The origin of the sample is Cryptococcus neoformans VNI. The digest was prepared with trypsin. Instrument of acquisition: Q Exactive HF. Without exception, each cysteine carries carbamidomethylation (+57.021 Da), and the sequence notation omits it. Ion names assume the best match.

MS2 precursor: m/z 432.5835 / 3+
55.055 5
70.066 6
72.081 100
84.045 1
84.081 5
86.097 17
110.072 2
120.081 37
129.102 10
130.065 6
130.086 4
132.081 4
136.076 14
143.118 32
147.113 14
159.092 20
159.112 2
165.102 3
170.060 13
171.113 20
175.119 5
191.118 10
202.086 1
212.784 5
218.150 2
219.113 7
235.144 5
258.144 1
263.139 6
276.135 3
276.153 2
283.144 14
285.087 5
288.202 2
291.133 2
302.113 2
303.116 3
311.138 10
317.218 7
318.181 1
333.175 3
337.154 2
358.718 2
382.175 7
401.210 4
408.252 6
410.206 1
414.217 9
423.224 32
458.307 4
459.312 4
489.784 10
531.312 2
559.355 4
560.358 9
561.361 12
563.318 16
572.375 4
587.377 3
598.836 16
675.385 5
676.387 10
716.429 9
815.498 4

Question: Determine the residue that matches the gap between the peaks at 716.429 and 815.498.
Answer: The spacing of 99.069 matches valine (V), whose residue mass is 99.068.

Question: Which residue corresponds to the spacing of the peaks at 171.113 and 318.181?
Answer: With a residue mass of 147.068, phenylalanine (F) matches the gap of 147.068.

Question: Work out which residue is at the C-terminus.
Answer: Lysine (K)

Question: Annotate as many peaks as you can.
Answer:
147.113	y1 +K
317.218	y3 +GL
159.112	y3(2+)
531.312	y5 +VD
716.429	y7 +GK
358.718	y7(2+)
815.498	y8 +V
408.252	y8(2+)
489.784	y9(2+) +Y
563.318	y10(2+) +F
598.836	y11(2+) +A
171.113	b2 +VA
318.181	b3 +F
129.102	y1-H2O
130.086	y1-NH3
143.118	a2
191.118	internal AF-CO
219.113	internal AF
235.144	internal YV-CO
263.139	internal YV
283.144	internal FY-CO
311.138	internal FY
382.175	internal AFY
410.206	internal FYV
72.081	imm. V
84.081	imm. K-NH3
86.097	imm. L/I
120.081	imm. F
136.076	imm. Y

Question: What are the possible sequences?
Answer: VAFYVGKVDGLK
Confidence in the match: 99%
Alternatives: none close